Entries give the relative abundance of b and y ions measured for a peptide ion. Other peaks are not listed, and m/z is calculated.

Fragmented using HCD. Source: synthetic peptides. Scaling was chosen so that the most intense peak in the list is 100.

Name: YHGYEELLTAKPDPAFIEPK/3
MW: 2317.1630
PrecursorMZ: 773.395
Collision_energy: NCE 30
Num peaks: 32
147.1128 12 y1
187.1077 4 y3 2+
244.1656 100 y2
301.1295 90 b2
358.1510 13 b3
373.2082 8 y3
446.6954 3 b7 2+
486.2922 8 y4
507.2687 7 y9 2+
521.2143 4 b4
553.7613 4 b9 2+
571.3162 11 y10 2+
633.3607 3 y5
650.2569 4 b5
713.9006 5 y13 2+
759.3672 9 b13 2+
779.2995 13 b6
801.4505 54 y7
834.9640 5 y15 2+
843.4121 9 b15 2+
892.3835 29 b7
899.4853 7 y16 2+
916.4775 8 y8
916.9464 7 b16 2+
1005.4677 23 b8
1009.5277 56 y18 2+
1013.5302 75 y9
1038.0096 8 b18 2+
1106.5153 14 b9
1141.6252 7 y10
1177.5524 11 b10
1313.7100 9 y12

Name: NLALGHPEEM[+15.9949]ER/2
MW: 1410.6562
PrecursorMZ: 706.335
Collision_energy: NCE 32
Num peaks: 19
175.1190 9 y1
228.1343 58 b2
299.1714 49 b3
403.6711 2 y6 2+
412.2554 3 b4
451.1969 2 y3
469.2769 5 b5
472.2005 13 y7 2+
500.7113 10 y8 2+
557.2533 13 y9 2+
580.2396 2 y4
592.7719 21 y10 2+
606.3358 28 b6
649.3139 7 y11 2+
806.3349 100 y6
943.3938 16 y7
1000.4153 40 y8
1113.4994 22 y9
1184.5365 15 y10

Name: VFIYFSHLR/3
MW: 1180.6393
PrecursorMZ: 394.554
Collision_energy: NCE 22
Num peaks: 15
175.1190 4 y1
213.1346 1 y3 2+
247.1441 29 b2
256.6506 2 y4 2+
288.2030 4 y2
330.1848 13 y5 2+
360.2282 2 b3
411.7165 60 y6 2+
425.2619 7 y3
468.2585 100 y7 2+
512.2939 28 y4
541.7927 48 y8 2+
659.3624 64 y5
822.4257 48 y6
935.5098 1 y7

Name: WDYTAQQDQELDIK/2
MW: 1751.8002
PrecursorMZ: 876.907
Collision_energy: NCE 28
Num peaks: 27
147.1128 29 y1
260.1969 48 y2
302.1135 98 b2
375.2238 39 y3
465.1768 29 b3
488.3079 24 y4
558.7802 3 y9 2+
566.2245 17 b4
594.2988 6 y10 2+
617.3505 19 y5
637.2617 14 b5
644.8226 2 y11 2+
726.3542 18 y12 2+
745.4091 25 y6
765.3203 10 b6
860.4360 50 y7
893.3788 6 b7
988.4946 58 y8
1008.4058 5 b8
1116.5531 56 y9
1136.4644 2 b9
1187.5902 100 y10
1265.5070 3 b10
1288.6379 67 y11
1451.7013 29 y12
1493.6179 3 b12
1566.7281 19 y13